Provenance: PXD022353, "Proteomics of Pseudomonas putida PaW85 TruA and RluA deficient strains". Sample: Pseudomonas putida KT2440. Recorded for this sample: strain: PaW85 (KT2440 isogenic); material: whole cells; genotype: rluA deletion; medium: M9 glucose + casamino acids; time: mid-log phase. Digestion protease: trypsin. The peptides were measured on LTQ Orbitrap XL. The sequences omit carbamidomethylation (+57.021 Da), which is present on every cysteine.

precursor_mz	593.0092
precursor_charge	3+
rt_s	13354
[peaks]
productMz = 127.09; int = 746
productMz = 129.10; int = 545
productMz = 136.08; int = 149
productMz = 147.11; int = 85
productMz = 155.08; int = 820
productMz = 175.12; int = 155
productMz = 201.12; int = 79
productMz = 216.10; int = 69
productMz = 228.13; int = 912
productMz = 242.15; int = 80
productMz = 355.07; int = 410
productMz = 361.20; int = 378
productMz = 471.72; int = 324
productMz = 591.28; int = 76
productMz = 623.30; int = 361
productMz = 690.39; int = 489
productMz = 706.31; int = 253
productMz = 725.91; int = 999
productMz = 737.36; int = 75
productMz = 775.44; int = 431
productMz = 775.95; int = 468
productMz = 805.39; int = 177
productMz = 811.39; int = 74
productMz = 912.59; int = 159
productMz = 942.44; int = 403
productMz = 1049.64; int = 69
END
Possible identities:
  GGIVAAVCHGVVGLLNIK [90%]
Formula: C79H137N23O21S
Calculated monoisotopic mass: 1776.0080 Da
Error: -1.3 ppm
Matched intensity: 43%
Backbone bonds with an ion: 6 of 17
Residues the ladder does not order: G1-I3, A6-C8, G10-I17
Annotated peaks:
y1-H2O: 129.10
y1: 147.11
b3: 228.13
int. VAA: 242.15
y13(2+): 690.39
y14(2+): 725.91
y15(2+): 775.44
y9: 912.59
y10: 1049.64